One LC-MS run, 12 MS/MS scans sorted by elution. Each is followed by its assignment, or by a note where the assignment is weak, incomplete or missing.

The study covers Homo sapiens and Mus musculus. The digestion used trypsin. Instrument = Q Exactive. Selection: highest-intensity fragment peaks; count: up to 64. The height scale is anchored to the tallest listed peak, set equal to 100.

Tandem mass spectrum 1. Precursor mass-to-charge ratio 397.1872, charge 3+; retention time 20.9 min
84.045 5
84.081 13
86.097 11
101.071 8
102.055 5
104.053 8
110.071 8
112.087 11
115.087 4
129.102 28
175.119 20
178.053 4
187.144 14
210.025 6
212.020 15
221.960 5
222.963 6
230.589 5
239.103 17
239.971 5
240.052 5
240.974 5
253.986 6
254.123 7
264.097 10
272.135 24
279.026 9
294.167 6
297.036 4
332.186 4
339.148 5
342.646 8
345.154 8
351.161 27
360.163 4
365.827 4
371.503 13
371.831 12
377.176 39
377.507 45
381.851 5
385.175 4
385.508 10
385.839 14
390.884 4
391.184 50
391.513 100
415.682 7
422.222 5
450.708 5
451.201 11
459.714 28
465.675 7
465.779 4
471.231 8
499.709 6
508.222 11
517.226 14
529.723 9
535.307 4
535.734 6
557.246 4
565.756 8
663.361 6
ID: RHQLQEANR plus a calcium ion in place of two protons (+37.947 Da), site not determined
Confidence: 0.90
Assignments:
imm(Q-NH3) 84.045
imm(L/I) 86.097
imm(Q) 101.071
imm(H) 110.071
imm(R-NH3) 112.087
y1 175.119
y4^2 264.097
y2-NH3 272.135
b2 294.167
b5^2 332.186
y8^3 345.154
precursor-H2O^3 391.184
precursor-NH3^3 391.513
b6^2 415.682
b3 422.222
b7^2 451.201
b8-NH3^2 499.709
b8^2 508.222
y8^2 517.226
b4 535.307
b5 663.361

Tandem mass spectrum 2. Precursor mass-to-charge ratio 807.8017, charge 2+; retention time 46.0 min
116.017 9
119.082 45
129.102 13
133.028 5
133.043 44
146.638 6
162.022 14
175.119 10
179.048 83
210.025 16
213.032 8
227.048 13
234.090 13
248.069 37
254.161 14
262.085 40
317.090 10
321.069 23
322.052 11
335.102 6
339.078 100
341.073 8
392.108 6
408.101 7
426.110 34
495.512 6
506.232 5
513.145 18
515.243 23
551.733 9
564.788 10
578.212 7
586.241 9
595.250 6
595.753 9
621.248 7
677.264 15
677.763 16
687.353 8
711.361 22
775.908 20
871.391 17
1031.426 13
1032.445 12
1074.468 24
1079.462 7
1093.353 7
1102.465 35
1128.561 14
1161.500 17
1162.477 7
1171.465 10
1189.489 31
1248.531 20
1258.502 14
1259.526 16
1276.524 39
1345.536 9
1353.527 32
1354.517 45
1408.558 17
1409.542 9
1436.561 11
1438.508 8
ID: SC[Carbamidomethyl]PRPLC[Carbamidomethyl]C[Carbamidomethyl]ASSC[Carbamidomethyl]C[Carbamidomethyl]
Confidence: 0.99
Elemental formula: C59H99N21O22S5; Calculated mass: 1613.5877 Da
Assignments:
imm(C(cam)) 133.043
y1 179.048
b2 248.069
internal PR 254.161
internal SSC[Carbamidomethyl]-H2O 317.090
y2-H2O 321.069
internal SSC[Carbamidomethyl] 335.102
y2 339.078
internal C[Carbamidomethyl]C[Carbamidomethyl]A 392.108
y3-H2O 408.101
y3 426.110
y4 513.145
b9^2 551.733
b10-H2O^2 586.241
b10^2 595.250
b6 711.361
b7 871.391
b8 1031.426
a9 1074.468
b9 1102.465
a10 1161.500
b10-H2O 1171.465
b10 1189.489
a11 1248.531
b11-H2O 1258.502
b11 1276.524
a12 1408.558
b12 1436.561

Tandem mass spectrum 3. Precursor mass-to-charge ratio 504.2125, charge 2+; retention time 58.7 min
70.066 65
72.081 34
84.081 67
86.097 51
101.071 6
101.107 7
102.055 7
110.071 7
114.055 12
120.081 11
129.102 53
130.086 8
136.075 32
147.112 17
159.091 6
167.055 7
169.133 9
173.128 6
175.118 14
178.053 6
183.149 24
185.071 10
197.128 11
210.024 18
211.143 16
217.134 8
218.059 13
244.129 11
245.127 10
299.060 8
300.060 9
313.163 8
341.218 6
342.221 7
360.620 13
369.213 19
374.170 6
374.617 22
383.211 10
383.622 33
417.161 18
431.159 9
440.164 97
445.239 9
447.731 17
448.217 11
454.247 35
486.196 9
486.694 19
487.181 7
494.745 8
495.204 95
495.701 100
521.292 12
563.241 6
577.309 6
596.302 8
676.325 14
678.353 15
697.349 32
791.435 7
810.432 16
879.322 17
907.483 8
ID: not identified

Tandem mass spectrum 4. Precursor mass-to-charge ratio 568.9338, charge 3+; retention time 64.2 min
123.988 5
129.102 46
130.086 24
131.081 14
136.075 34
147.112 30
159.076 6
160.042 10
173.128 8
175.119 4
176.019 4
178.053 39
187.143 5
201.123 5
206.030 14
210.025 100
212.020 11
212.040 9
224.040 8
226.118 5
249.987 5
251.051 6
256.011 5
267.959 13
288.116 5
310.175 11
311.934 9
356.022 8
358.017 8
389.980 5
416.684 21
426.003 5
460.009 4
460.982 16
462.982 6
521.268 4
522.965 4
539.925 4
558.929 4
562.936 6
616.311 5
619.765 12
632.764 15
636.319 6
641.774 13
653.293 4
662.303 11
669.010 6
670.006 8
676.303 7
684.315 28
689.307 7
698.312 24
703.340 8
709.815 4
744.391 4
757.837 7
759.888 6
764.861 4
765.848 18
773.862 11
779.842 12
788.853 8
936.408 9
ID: SALQHEKEGYTIYK with a calcium ion in place of two protons (+37.947 Da); the site is not settled
Confidence: 0.90
Assignments:
y1-H2O 129.102
y1-NH3 130.086
a2 131.081
imm(Y) 136.075
y1 147.112
b2 159.076
y2 310.175
b7^2 416.684
y13^3 539.925
precursor-H2O^3 562.936
b11-H2O^2 632.764
b11^2 641.774
y10^2 653.293
b12-H2O^2 689.307
b12^2 698.312
y6 744.391
y12-H2O^2 764.861
y12^2 773.862
b13^2 779.842

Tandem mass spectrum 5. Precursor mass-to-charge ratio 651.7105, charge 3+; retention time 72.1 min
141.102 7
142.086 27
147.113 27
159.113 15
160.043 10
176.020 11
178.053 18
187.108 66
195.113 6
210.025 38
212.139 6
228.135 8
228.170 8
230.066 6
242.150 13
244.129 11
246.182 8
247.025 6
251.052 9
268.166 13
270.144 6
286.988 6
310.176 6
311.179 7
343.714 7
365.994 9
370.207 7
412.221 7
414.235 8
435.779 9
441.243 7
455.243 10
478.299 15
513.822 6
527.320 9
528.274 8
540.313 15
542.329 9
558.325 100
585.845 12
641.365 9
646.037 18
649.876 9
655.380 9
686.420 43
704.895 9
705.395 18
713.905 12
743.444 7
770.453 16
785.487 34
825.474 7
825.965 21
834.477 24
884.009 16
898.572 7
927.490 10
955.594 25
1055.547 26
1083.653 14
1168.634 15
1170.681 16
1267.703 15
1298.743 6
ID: no confident match

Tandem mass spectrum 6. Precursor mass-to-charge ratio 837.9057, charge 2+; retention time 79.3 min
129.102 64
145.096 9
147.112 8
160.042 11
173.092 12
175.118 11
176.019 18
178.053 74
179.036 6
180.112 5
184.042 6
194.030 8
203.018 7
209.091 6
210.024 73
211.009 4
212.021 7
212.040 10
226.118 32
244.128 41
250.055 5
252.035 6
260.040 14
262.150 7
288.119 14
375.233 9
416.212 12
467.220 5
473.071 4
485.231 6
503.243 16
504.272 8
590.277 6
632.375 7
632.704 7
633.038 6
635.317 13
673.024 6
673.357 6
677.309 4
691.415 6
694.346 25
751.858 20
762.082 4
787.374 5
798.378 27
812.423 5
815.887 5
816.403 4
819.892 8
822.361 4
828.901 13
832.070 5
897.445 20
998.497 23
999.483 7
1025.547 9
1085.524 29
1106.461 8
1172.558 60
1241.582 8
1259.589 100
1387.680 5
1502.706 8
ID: TADKSSSTVYMELSR
Confidence: 0.99
Elemental formula: C69H115N19O27S; Calculated mass: 1673.7931 Da
Assignments:
a2 145.096
b2 173.092
y1 175.118
internal DK 244.128
y2 262.150
b3 288.119
y3 375.233
b4 416.212
b5-H2O 485.231
b5 503.243
y4 504.272
b6 590.277
y5 635.317
b7 677.309
y12^2 694.346
y13^2 751.858
y14^2 787.374
y6 798.378
precursor-H2O^2 828.901
y7 897.445
y8 998.497
y9 1085.524
y10 1172.558
y11-H2O 1241.582
y11 1259.589
y12 1387.680
y13 1502.706

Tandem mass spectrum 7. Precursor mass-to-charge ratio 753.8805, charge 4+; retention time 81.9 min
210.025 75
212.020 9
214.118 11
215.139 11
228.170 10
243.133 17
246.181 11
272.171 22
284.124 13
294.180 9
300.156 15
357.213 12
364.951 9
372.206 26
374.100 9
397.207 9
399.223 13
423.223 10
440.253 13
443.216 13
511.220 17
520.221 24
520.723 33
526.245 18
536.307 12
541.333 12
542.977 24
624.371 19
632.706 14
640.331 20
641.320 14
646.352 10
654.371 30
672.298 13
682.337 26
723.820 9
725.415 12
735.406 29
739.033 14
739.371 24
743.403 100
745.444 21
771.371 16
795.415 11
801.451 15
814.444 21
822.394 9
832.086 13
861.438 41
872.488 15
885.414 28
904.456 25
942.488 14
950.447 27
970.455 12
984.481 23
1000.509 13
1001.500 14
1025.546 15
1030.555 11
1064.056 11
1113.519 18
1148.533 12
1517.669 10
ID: ADLEAQQESLKEEQLSLKSNHEQEVK isolated at M+2
Confidence: 0.50
Alternatives: ADLEAQQESLKEEQ[Deamidated]LSLKSNHEQEVK isolated at M+1, probability 0.05
The 1 Da shift has two readings: isotope or deamidation.
Assignments under the best match:
y2-H2O 228.170
y2 246.181
b3 300.156
y3-H2O 357.213
y11-NH3^2 641.320
y22^3 861.438
y23^3 904.456
y8 970.455

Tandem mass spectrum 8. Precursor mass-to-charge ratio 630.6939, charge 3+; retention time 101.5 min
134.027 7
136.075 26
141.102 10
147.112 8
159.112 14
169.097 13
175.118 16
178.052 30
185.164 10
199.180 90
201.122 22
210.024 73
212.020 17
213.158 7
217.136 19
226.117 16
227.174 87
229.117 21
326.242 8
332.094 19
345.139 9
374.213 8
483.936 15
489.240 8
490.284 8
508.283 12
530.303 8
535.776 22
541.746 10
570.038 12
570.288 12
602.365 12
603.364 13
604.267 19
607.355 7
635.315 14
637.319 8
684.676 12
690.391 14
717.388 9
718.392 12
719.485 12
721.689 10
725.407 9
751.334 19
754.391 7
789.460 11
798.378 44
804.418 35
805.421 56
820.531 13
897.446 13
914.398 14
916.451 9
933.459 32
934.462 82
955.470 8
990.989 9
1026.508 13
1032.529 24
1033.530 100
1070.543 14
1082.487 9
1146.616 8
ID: not identified

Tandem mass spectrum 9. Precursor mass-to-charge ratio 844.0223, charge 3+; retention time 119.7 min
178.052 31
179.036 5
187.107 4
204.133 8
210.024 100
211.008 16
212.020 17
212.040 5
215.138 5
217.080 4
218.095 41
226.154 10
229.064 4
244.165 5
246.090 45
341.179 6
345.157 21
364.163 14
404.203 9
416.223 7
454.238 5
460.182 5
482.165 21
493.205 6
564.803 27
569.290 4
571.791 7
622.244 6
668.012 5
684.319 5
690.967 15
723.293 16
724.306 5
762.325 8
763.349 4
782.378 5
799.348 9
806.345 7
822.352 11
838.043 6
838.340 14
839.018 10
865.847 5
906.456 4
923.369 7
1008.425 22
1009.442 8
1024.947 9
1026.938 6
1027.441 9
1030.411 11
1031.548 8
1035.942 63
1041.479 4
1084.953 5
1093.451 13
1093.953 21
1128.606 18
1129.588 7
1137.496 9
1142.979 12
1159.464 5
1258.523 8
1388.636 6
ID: NMVDPKDIDDDLEGEVTEEC[Carbamidomethyl]GK with a sodium ion in place of a proton (+21.982 Da) (unlocalised)
Confidence: 0.90
Assignments:
y2-NH3 187.107
y2 204.133
a2 218.095
internal PK 226.154
b2-NH3 229.064
b2 246.090
internal DPK 341.179
b3 345.157
y3 364.163
b4 460.182
y4 493.205
internal PKDID 569.290
y5 622.244
internal PKDIDD 684.319
y6 723.293
y20^3 762.325
y7 822.352
precursor-NH3^3 838.340
y15^2 865.847
y16^2 923.369
y9 1008.425
y18-H2O^2 1026.938
y18-NH3^2 1027.441
y18^2 1035.942
y19-NH3^2 1084.953
y19^2 1093.451
y19^2 iso1 1093.953
y20^2 1142.979
y10 1159.464
b11 1258.523

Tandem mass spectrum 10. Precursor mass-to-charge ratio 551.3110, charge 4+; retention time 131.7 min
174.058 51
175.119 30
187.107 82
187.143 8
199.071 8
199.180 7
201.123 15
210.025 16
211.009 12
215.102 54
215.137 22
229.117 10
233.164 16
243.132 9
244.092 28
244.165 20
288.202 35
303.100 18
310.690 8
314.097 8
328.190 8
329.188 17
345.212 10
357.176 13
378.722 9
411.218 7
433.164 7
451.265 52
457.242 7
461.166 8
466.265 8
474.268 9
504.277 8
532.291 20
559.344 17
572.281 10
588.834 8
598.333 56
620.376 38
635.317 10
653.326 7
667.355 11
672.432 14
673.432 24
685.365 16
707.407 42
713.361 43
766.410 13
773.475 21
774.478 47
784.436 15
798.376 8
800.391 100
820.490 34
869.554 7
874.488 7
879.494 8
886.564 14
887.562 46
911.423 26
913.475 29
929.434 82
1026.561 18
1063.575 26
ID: FLSHSLVELLN[Deamidated]QISPTFKK
Confidence: 0.80
Alternatives: FLSHSLVELLNQ[Deamidated]ISPTFKK, probability 0.20
Too few site-determining ions to place the modification firmly.
Assignments under the best match:
a2 233.164
b4^2 243.132
y5^2 310.690
internal LN[Deamidated]Q 357.176
b8^2 457.242
y8-NH3^2 466.265
internal PTFK 474.268
y9^2 532.291
b5 572.281
y10^2 588.834
y5 620.376
b6-H2O 667.355
b6 685.365
y6 707.407
b7 784.436
y7 820.490
b8 913.475
b9 1026.561
y9 1063.575

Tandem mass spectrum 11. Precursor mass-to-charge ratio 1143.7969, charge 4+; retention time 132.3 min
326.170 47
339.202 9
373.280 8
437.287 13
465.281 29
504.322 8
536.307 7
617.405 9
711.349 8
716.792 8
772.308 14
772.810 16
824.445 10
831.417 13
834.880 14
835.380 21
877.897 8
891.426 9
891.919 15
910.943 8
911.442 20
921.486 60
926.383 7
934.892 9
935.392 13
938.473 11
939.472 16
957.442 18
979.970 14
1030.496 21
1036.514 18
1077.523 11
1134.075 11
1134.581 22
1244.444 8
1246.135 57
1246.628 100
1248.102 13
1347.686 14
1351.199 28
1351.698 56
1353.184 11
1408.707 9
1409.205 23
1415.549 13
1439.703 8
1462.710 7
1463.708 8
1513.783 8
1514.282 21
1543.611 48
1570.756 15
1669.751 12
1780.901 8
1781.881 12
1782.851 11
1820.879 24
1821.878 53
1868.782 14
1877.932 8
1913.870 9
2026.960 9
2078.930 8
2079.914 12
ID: WLETC[Carbamidomethyl]QHESDEQPLDPIPQISSTPKTSEEAVDPLGNYMVK isolated at M+3
Confidence: 0.90
Elemental formula: C198H306N50O70S2; Calculated mass: 4568.1363 Da
Assignments:
internal PLD 326.170
internal QPL 339.202
internal PLDPI 536.307
y6 711.349
b12^2 772.308
b12^2 iso1 772.810
y7 824.445
y8 921.486
b15-NH3^2 926.383
b15^2 934.892
b15^2 iso1 935.392
y17^2 939.472
y9 1036.514
y23^2 1246.135
y23^2 iso1 1246.628
y25^2 1351.199
y25^2 iso1 1351.698
y26^2 1408.707
y26^2 iso1 1409.205
b11 1415.549
y28^2 1513.783
y28^2 iso1 1514.282
b12 1543.611
y16 1780.901
b15 1868.782
y17 1877.932
b17 2078.930

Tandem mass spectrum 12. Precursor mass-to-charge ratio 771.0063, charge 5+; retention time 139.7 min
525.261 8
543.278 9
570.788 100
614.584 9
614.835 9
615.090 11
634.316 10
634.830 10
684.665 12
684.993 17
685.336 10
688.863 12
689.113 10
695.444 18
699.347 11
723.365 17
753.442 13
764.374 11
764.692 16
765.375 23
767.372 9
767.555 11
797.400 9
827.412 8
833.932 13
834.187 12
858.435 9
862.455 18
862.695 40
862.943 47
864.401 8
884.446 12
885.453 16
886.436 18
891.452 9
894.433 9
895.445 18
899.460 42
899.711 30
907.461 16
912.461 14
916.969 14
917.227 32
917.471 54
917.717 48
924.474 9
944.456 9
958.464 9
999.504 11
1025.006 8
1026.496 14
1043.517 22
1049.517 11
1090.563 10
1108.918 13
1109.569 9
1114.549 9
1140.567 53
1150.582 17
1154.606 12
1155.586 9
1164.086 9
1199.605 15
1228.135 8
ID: ALAFN[Deamidated]GVMFGDRPLKINHSNNAIVKPPEMTPQAAAK isolated at M+2
Confidence: 0.35
Alternatives: ALAFNGVMFGDRPLKINHSNN[Deamidated]AIVKPPEMTPQAAAK isolated at M+2, probability 0.10; ALAFNGVMFGDRPLKIN[Deamidated]HSNNAIVKPPEMTPQAAAK isolated at M+2, probability 0.05; ALAFNGVMFGDRPLKINHSN[Deamidated]NAIVKPPEMTPQAAAK isolated at M+2, probability 0.05
Assignments under the best match:
y11^2 570.788
y12^2 634.830
y10-NH3 1026.496
y10 1043.517
y11 1140.567